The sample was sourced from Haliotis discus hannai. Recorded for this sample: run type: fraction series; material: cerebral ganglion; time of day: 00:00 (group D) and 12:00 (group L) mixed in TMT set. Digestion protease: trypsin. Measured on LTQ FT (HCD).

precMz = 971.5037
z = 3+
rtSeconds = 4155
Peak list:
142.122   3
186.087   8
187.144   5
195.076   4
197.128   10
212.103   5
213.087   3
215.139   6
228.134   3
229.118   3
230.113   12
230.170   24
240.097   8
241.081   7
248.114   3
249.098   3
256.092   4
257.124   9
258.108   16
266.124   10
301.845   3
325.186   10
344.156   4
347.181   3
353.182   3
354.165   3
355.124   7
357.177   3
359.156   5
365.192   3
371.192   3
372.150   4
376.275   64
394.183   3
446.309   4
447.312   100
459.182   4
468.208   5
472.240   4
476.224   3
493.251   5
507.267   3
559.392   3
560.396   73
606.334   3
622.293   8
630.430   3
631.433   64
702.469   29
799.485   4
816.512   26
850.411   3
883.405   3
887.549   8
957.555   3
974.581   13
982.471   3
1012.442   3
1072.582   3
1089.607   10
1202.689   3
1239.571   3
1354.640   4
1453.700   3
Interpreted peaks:
376.275: y_1
447.312: y_2
560.396: y_3
631.433: y_4
702.469: y_5
816.512: y_6
887.549: y_7
974.581: y_8
1089.607: y_9
1202.689: y_10
215.139: b_2
472.240: b_4
1354.640: b_11
1453.700: b_12
799.485: y_6-NH3
957.555: y_8-NH3
1072.582: y_9-NH3
197.128: b_2-H2O
325.186: b_3-H2O
187.144: a_2
186.087: int(AN)
212.103: int(TQ-H2O)
228.134: int(QV)
229.118: int(DL)
230.113: int(TQ)
240.097: int(QE-H2O)
257.124: int(ANA)
258.108: int(QE)
266.124: int(QH)
344.156: int(SANA)
353.182: int(QEL-H2O)
357.177: int(DLQ)
359.156: int(TQE)
365.192: int(HQV)
371.192: int(QEL)
372.150: int(QEN)
394.183: int(QHQ)
493.251: int(QHQV)
507.267: int(LQHQ)
230.170: whole tag
Leading candidate: LTQENFDLQHQVQELDSANAALAK(tmt) (prob. 99%)
PTMs: a TMT 6/10/11-plex tag on K24
Molecular formula: C123[13C]4H203N34[15N]O43
Mass error: +0.5 ppm
Cleavages seen: 14 of 23
Stretches of unproven order: L1-T2, Q3-E4, N5-Q11, Q13-E14